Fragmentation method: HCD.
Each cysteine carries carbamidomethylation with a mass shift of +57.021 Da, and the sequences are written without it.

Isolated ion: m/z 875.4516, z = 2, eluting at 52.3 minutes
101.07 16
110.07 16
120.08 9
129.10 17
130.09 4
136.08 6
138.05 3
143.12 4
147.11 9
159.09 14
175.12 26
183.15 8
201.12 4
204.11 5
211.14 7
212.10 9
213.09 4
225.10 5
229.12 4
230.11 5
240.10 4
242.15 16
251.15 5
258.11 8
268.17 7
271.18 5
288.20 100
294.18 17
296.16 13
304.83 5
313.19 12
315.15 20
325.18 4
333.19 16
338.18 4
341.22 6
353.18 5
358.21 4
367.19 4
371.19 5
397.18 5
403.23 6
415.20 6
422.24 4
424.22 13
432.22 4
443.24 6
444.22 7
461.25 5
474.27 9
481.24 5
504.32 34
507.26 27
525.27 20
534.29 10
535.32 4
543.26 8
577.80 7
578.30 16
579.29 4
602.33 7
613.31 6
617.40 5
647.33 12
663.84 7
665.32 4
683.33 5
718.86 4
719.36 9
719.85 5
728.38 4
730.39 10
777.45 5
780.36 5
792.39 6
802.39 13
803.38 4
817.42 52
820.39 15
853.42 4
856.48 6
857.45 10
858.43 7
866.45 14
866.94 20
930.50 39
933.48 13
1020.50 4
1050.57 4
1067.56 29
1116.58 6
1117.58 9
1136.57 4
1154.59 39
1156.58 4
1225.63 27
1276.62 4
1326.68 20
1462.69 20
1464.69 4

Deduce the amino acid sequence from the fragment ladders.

The 2+ precursor at m/z 875.4516 corresponds to a neutral mass of 1748.889 Da.

y ladder from the C-terminus, baseline water + proton = 19.018:
y1 175.12: +156.10 = R
y2 288.20: +113.08 = L/I
y3 403.23: +115.03 = D
y4 474.27: +71.04 = A
y5 602.33: +128.06 = Q
y6 730.39: +128.06 = Q
y7 817.42: +87.03 = S
y8 930.50: +113.08 = L/I
y9 1067.56: +137.06 = H
y10 1154.59: +87.03 = S
y11 1225.63: +71.04 = A
y12 1326.68: +101.05 = T
Remainder from the last y ion to MH+: 423.22 = a gap (residues unknown)

b series, N-terminal end first, starting from the mass of a proton (1.007):
b ion 296.16: +295.15 = a gap (residues unknown)
b ion 424.22: +128.06 = Q
b ion 525.27: +101.05 = T
b ion 683.33: +158.06 = a gap consistent with A + S, or G + T
b ion 820.39: +137.06 = H
b ion 933.48: +113.09 = L/I
b ion 1276.62: +343.14 = a gap (residues unknown)
b ion 1462.69: +186.07 = a gap consistent with W, or A + D, or E + G
From the final b ion to the whole peptide (MH+ minus water): 269.20 = a gap consistent with L/I + R

Result: {295.15}QTASHLSQQADLR, incomplete where a mass is shown. Leu and Ile weigh the same, so both are written L.

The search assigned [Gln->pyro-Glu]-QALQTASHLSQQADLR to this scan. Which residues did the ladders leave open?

295.15 Da is [Gln->pyro-Glu]-QAL, whose residues add up to 295.153.
Whole peptide: calculated 1748.881 Da, measured 1748.889.

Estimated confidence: firm, 99%
Identified fragments: 101.07: imm(Q), 110.07: imm(H), 175.12: y_1, 201.12: LS internal, 212.10: QT-18 internal, 225.10: SH internal, 229.12: DL internal, 230.11: QT internal, 242.15: LQ internal, 251.15: HL internal, 268.17: a_3, 271.18: y_2-17, 288.20: y_2, 296.16: b_3, 313.19: ALQ internal, 338.18: SHL internal, 397.18: TASH internal, 403.23: y_3, 415.20: SQQA internal, 424.22: b_4, 474.27: y_4, 507.26: b_5-18, 525.27: b_5, 534.29: y_9^2+, 577.80: y_10^2+, 578.30: b_6-18, 602.33: y_5, 613.31: y_11^2+, 663.84: y_12^2+, 665.32: b_7-18, 683.33: b_7, 718.86: y_13-18^2+, 719.36: y_13-17^2+, 730.39: y_6, 802.39: b_8-18, 803.38: b_8-17, 817.42: y_7, 820.39: b_8, 866.45: precursor-18^2+, 866.94: precursor-17^2+, 930.50: y_8, 933.48: b_9, 1067.56: y_9, 1136.57: y_10-18, 1154.59: y_10, 1225.63: y_11, 1276.62: b_12, 1326.68: y_12, 1462.69: b_14